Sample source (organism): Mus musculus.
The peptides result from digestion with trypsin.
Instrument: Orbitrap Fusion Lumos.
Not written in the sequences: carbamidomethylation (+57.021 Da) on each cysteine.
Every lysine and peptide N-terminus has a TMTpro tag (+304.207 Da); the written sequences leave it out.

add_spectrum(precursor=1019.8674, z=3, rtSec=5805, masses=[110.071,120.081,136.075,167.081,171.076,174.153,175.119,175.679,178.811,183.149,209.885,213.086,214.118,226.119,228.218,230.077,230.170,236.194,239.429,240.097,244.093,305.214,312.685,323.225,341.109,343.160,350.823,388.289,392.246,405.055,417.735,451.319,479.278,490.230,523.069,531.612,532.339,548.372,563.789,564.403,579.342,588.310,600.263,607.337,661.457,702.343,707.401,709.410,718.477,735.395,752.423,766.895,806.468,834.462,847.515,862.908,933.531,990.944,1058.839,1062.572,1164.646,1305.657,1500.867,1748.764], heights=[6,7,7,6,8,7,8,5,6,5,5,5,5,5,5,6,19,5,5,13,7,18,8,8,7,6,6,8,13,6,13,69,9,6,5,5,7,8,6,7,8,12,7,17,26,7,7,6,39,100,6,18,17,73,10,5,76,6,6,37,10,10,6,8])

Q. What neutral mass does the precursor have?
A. The calculation (m/z − 1.00728) × 3 returns 3056.580 Da.

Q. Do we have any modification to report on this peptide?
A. Negative.

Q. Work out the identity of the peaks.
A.
735.395 → b(4)
933.531 → b(6)
834.462 → b(5)
451.319 → y(1)
718.477 → y(4)
1062.572 → b(7)
661.457 → y(3)
305.214 → cleaved tag
607.337 → b(3)
806.468 → a(5)
392.246 → b(1)
847.515 → y(5)
1164.646 → y(8)
1305.657 → b(9)
479.278 → b(2)
579.342 → a(3)
707.401 → a(4)
120.081 → immonium F
244.093 → QD internal
564.403 → y(2)
343.160 → DNL internal
230.077 → DN internal
490.230 → DNLF internal

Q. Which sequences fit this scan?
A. SSQQVVEQDNLFDVSTEEGPIK
Certainty: 99%
Runners-up: n/a

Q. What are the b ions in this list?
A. b1, b2, b3, b4, b5, b6, b7 and b9.

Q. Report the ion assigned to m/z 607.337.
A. At m/z 607.337 the ion is b(3), which denotes the first 3 residues (SSQ), charge 1+.

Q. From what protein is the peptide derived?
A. Protein RRP5 homolog (Pdcd11, Q6NS46), residues 22 to 43.

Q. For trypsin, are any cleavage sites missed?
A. No missed cleavages.